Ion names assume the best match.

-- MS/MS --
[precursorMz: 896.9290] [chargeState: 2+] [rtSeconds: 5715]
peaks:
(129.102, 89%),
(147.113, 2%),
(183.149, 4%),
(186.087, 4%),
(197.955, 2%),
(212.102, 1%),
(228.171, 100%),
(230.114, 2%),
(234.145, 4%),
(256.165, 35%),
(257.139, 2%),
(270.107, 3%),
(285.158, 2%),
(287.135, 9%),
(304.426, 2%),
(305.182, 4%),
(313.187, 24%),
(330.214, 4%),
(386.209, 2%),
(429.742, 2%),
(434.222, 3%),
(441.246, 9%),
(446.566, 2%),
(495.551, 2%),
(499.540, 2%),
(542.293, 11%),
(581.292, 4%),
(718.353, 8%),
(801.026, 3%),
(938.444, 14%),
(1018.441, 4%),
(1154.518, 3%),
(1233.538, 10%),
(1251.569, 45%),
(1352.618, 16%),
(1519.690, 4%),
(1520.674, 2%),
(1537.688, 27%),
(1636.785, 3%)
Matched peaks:
147.113 → y1
234.145 → y2
305.182 → y3
434.222 → y4
581.292 → y5
718.353 → y6
938.444 → y8
1154.518 → y10
1251.569 → y11
1352.618 → y12
1537.688 → y14
1636.785 → y15
256.165 → b2
313.187 → b3
441.246 → b4
542.293 → b5
1233.538 → y11-18
1519.690 → y14-18
1520.674 → y14-17
129.102 → a1
228.171 → a2
186.087 → internal GQ
212.102 → internal QT-18
230.114 → internal QT
285.158 → internal VGQ
287.135 → internal GQT
Match: (cam)-VVGQTPTDGYHFEASK (confidence 85%)
Mods: carbamidomethylation on the N-terminus; Precursor mass error: +0.4 ppm; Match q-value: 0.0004; From protein: Flavodoxin (fldA, O25776); Protein positions: 112-127; Species: Helicobacter pylori; Residues whose order the peaks leave open: T7-D8, G9-Y10

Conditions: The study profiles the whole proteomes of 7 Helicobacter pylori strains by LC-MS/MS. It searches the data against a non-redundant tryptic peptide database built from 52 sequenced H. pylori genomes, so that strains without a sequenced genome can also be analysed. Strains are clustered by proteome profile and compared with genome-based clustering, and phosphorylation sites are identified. The sample: organism: Helicobacter pylori. Proteins were cut into peptides with trypsin.